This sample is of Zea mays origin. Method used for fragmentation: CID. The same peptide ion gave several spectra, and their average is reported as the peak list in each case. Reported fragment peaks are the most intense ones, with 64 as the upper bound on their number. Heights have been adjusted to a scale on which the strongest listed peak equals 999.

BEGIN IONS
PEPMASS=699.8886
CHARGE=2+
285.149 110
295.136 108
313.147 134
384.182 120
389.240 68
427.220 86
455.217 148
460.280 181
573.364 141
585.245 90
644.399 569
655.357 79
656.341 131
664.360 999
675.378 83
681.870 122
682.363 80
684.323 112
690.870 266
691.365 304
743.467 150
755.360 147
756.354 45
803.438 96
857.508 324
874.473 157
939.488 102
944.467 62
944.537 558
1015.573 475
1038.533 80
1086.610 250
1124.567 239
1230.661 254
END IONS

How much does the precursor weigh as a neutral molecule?
The neutral mass is 1397.763 Da, from (m/z − 1.00728) × 2.

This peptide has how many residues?
It contains 15 residues.

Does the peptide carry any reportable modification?
No, none to report.

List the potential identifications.
APGSAASNVAIALTR
Confidence: 99%

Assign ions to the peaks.
285.149 -> a4; 295.136 -> b4-H2O; 313.147 -> b4; 384.182 -> b5; 427.220 -> a6; 455.217 -> b6; 460.280 -> y4; 573.364 -> y5; 644.399 -> y6; 655.357 -> y14-H2O++; 664.360 -> y14++; 690.870 -> parent-H2O++; 691.365 -> parent-NH3++; 743.467 -> y7; 755.360 -> b9; 756.354 -> b9 13C; 857.508 -> y8; 944.537 -> y9; 1015.573 -> y10; 1086.610 -> y11; 1230.661 -> y13

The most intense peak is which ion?
At m/z 664.360 the ion is y14++, which denotes the last 14 residues (PGSAASNVAIALTR), charge 2+.

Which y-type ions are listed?
y4, y5, y6, y7, y8, y9, y10, y11, y13 and y14.